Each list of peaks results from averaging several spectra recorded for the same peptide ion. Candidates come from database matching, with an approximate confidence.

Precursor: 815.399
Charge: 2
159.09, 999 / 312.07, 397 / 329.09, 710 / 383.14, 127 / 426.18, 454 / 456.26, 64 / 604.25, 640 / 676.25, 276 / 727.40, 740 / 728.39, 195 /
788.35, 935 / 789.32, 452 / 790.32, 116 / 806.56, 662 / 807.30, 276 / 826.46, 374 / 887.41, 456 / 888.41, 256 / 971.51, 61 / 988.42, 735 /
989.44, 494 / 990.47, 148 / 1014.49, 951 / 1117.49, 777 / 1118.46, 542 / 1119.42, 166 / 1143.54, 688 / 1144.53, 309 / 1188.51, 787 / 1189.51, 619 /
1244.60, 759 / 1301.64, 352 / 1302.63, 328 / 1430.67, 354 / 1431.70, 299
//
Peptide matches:
#1 QAELAETVLAGC[Carbamidomethyl]PDR [99%]
Residues the ladder does not order: Q1-A2, L9-A10, G11-R15
Peak labels: y5 = 604.25; y7 +LA = 788.35; y8 +V = 887.41; y9 +T = 988.42; y10 +E = 1117.49; y11 +A = 1188.51; y12 +L = 1301.64; y13 +E = 1430.67; b3 +QAE = 329.09; y9-NH3 = 971.51; b3-NH3 = 312.07; p-H2O²⁺ = 806.56; p-NH3²⁺ = 807.30; y7+i = 789.32; y8+i = 888.41; y9+i = 989.44; y10+i = 1118.46; y11+i = 1189.51; y12+i = 1302.63; y13+i = 1431.70

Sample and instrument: Source species: Zea mays. MS/MS fragmentation: HCD. Expect fragment mass errors of up to 0.5 m/z.